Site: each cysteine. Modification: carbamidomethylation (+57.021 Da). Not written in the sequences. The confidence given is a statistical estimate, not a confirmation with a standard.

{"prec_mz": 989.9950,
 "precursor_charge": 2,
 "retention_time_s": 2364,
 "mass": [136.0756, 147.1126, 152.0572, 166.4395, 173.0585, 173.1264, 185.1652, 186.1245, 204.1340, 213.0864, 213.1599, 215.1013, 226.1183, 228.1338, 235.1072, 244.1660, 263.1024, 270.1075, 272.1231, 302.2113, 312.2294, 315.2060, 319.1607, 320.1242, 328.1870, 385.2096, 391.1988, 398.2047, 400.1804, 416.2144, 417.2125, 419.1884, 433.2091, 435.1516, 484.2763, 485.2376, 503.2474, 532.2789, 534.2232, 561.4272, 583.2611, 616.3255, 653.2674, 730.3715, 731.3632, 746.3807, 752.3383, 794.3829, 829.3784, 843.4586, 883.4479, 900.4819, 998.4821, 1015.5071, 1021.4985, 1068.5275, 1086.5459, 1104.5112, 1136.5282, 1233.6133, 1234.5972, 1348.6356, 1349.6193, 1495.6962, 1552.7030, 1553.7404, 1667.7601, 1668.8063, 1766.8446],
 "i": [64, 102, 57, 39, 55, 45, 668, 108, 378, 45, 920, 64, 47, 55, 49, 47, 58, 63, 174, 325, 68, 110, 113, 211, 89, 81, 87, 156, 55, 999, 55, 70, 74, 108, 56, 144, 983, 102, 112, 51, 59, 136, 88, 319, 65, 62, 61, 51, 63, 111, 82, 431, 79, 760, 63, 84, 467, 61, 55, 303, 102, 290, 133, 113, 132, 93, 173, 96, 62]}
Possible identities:
  VLVDGFDFAN[+0.9840]GINISPDGK [99%]
Modifications: deamidation on N10; Elemental formula: C89H135N21O30; Calculated monoisotopic mass: 1977.9684 Da; Precursor error: +3.6 ppm; Explained intensity: 79%; Bonds covered: 16 of 18; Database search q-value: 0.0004; Neutral mass: 1977.975 Da; Residues the ladder does not order: V1-L2, D4-G5
Peak assignments: 147.1126 = y1 | 185.1652 = a2 | 186.1245 = y2-H2O | 204.1340 = y2 | 213.0864 = internal-PD | 213.1599 = b2 | 215.1013 = internal-VD | 228.1338 = internal-IN | 235.1072 = internal-FD-CO | 263.1024 = internal-FD | 270.1075 = internal-PDG | 272.1231 = internal-VDG | 312.2294 = b3 | 319.1607 = y3 | 320.1242 = internal-DGF | 328.1870 = internal-LVD | 385.2096 = internal-LVDG | 398.2047 = y4-H2O | 400.1804 = internal-N[+0.9840]GIN | 416.2144 = y4 | 435.1516 = internal-DGFD | 484.2763 = b5 | 485.2376 = y5-H2O | 503.2474 = y5 | 616.3255 = y6 | 730.3715 = y7 | 746.3807 = b7 | 843.4586 = y8 | 883.4479 = y9-NH3 | 900.4819 = y9 | 998.4821 = y10-NH3 | 1015.5071 = y10 | 1068.5275 = y11-H2O | 1086.5459 = y11 | 1136.5282 = b11 | 1233.6133 = y12 | 1348.6356 = y13 | 1495.6962 = y14 | 1667.7601 = y16 | 1766.8446 = y17

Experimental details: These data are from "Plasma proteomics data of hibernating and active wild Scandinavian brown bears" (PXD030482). The sample under study is from Ursus arctos arctos. The enzyme used for digestion was trypsin. MS/MS on Q Exactive HF, fragmentation by HCD.